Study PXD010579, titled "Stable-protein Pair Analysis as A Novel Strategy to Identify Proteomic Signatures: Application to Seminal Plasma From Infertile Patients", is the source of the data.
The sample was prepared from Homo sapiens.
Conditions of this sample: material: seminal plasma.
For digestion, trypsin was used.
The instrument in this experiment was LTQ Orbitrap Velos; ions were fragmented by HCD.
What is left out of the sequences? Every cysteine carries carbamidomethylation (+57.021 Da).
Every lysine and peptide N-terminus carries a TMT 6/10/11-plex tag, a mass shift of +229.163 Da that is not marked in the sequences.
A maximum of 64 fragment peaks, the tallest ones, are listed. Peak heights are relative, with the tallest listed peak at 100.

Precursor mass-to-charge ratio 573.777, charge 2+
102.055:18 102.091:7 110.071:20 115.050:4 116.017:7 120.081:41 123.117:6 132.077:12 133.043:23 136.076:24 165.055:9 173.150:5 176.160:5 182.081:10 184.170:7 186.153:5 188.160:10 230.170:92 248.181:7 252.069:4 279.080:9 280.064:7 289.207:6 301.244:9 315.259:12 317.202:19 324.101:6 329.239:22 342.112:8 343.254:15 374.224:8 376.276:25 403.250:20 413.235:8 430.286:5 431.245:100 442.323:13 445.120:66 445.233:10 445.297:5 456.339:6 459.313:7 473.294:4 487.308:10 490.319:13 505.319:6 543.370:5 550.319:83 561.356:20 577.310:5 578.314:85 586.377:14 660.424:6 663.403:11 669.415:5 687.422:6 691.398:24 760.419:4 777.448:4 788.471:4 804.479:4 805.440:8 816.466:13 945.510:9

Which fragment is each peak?
182.08 → y1
342.11 → y2
317.20 → b1
431.25 → b2
578.31 → b3
691.40 → b4
805.44 → b5
324.10 → y2-H2O
413.24 → b2-H2O
289.21 → a1
403.25 → a2
550.32 → a3
663.40 → a4
777.45 → a5
120.08 → immonium F
133.04 → immonium C(cam)
136.08 → immonium Y
230.17 → whole tag

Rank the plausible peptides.
SNFLNCY
Match confidence: confident